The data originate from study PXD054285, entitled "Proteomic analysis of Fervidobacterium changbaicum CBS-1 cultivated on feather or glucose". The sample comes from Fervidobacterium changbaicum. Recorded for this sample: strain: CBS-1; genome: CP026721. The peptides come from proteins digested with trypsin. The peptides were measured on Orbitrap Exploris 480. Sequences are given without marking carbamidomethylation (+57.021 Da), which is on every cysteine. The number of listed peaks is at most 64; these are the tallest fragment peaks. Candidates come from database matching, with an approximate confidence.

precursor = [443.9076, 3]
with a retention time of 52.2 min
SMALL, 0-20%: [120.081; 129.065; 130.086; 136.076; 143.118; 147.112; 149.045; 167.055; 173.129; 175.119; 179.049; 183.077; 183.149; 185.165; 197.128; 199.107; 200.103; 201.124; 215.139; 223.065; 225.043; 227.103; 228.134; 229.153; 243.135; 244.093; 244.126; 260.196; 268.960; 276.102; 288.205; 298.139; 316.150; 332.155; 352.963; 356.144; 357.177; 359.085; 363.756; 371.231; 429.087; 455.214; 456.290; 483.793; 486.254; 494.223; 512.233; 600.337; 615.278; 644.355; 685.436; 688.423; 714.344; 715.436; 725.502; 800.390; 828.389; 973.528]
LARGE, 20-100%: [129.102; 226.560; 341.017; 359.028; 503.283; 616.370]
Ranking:
- MKPEEVINEIK, firm
Formula: C58H100N14O19S
Calculated monoisotopic mass: 1328.7010 Da
Mass error: -0.0 ppm
Bond coverage: 6 of 10
Protein match: NADH-quinone oxidoreductase subunit NuoF (CBS1_03025, A0ABX5QR58)
Protein positions: 140-150
Species: Fervidobacterium changbaicum
Identified fragments:
mz,ion
129.102,y1-H2O
503.283,y4
616.370,y5
260.196,y2
147.112,y1
130.086,y1-NH3
615.278,b5
486.254,y4-NH3
715.436,y6
243.135,y4-H2O++
714.344,b6
371.231,y3-H2O
973.528,y8